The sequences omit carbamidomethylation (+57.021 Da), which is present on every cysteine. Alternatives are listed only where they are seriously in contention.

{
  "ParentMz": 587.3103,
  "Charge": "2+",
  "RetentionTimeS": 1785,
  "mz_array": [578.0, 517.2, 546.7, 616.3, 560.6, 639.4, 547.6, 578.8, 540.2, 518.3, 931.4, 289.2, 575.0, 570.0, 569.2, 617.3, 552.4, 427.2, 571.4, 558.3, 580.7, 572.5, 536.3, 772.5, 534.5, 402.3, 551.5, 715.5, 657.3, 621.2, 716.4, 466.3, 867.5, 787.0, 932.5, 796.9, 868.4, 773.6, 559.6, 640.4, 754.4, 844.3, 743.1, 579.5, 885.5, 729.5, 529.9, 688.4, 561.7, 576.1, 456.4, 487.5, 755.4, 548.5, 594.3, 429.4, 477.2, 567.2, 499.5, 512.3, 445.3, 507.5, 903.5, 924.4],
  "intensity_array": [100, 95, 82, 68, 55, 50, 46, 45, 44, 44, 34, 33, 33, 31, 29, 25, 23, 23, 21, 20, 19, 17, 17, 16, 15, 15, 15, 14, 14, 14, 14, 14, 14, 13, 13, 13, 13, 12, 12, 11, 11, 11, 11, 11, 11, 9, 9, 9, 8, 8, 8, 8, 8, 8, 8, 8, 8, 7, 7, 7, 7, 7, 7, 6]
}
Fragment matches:
289.2  y2
402.3  y3
427.2  b4-H2O
445.3  b4
466.3  y8²⁺
517.2  y4
518.3  y4 isotope
540.2  b5-H2O
558.3  b5
578.0  p-H2O²⁺
616.3  y5
617.3  y5 isotope
639.4  b6-H2O
640.4  b6-H2O isotope
657.3  b6
729.5  y6
754.4  b7-H2O
772.5  b7
844.3  y7
867.5  b8-H2O
885.5  b8
931.4  y8
932.5  y8 isotope
Assignment: ELSDLVDINR
Probability correct: 99%
Alternative assignments: n/a
PTMs: none
Chemical formula: C49H84N14O19
Monoisotopic mass: 1172.6037 Da
Error: +2.0 ppm
Explained intensity: 49%
Backbone bonds with an ion: 7 of 9
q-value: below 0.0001

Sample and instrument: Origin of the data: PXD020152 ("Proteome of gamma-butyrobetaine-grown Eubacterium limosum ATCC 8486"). The sample comes from Eubacterium limosum. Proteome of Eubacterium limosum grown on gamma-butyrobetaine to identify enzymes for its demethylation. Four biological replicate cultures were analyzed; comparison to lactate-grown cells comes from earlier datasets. Conditions of this sample: strain: ATCC 8486; genome: CP019962.1; material: cells; treatment: gamma-butyrobetaine as growth substrate; dose: 50 mM; medium: defined anaerobic low salt medium. Protease used: trypsin. MS/MS acquired on Orbitrap Fusion. Fragment masses are of low resolution, good to about 0.5 m/z.